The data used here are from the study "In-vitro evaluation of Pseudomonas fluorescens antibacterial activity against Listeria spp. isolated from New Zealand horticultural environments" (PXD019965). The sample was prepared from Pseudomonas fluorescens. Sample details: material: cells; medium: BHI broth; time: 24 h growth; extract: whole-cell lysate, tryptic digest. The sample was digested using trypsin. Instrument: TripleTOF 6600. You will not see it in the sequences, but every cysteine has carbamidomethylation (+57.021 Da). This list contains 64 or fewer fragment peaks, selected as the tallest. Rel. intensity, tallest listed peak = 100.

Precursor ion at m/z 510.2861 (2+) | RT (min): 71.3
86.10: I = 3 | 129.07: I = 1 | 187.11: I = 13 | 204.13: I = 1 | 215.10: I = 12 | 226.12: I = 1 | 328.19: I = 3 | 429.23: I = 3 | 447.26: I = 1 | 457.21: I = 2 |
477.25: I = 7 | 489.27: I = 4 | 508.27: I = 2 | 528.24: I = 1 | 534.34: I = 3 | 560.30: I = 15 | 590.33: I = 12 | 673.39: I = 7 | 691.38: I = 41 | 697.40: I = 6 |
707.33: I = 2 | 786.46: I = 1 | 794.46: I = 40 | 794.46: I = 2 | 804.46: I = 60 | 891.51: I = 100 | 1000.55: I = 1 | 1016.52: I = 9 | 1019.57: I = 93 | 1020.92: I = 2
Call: DVLTICLGK selected as M+1
Confidence: fairly confident
Modifications: only the fixed ones
Formula: C44H79N11O14S
Explained intensity: 35%
Backbone bonds with an ion: 5 of 8
Residues whose order the peaks leave open: D1-V2, C6-L7, G8-K9
Annotated peaks: 204.13 y2 | 477.25 y4 | 590.33 y5 | 691.38 y6 | 804.46 y7 | 215.10 b2 | 328.19 b3 | 429.23 b4 | 786.46 y7-18 | 187.11 a2 | 86.10 imm(L/I)
Probably co-isolated: GAPPYFLVR (2+), giving 129.07 b2 | 226.12 b3 | 534.34 y4 | 697.40 y5 | 794.46 y6 | 891.51 y7